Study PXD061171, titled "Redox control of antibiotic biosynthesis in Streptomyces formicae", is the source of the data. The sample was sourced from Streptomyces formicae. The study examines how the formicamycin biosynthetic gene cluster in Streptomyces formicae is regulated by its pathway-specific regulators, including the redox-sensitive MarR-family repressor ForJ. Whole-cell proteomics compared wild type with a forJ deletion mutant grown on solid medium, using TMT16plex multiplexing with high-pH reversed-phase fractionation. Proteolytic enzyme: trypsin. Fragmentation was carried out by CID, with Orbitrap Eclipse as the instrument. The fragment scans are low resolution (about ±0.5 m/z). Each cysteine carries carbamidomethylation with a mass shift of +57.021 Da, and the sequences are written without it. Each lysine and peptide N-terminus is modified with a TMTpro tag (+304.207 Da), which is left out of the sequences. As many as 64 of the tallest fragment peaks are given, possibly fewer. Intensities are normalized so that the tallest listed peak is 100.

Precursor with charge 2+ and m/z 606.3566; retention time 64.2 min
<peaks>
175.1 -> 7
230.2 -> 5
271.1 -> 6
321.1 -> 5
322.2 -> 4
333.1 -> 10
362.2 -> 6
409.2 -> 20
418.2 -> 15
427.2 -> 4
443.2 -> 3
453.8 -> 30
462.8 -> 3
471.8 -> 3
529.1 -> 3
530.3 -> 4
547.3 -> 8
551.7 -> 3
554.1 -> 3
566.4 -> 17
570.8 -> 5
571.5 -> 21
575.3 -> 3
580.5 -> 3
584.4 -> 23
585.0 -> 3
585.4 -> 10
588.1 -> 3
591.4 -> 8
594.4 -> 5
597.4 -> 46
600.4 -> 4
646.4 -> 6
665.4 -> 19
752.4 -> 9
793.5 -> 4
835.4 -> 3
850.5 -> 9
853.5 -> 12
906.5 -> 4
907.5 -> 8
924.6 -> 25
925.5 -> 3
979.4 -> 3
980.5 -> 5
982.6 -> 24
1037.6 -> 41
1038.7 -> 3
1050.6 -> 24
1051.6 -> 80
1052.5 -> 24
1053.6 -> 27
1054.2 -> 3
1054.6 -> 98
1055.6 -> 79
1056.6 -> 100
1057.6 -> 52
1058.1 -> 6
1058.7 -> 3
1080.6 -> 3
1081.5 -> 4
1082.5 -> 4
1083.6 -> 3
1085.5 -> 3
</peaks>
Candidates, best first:
  GGFVSTALR (99%)
PTMs: only the fixed ones; Formula: C48[13C]7H91N13[15N]2O15; Theoretical neutral mass: 1210.6995 Da; Share of listed intensity explained: 25%; Bonds covered: 8 of 8; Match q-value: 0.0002; Order not shown by the fragments: none
Peak annotations:
- precursor-H2O(2+), 597.4
- b8, 1037.6
- b7, 924.6
- b4, 665.4
- b3, 566.4
- b6, 853.5
- y8, 850.5
- b5, 752.4
- b7-NH3, 907.5
- y5, 547.3
- y1, 175.1
- y6, 646.4
- y2-NH3, 271.1
- b1, 362.2
- b7-H2O, 906.5
- y7, 793.5
- y5-NH3, 530.3
- b6-H2O, 835.4
- b8 13C, 1038.7
- b7 13C, 925.5
- y4-NH3, 443.2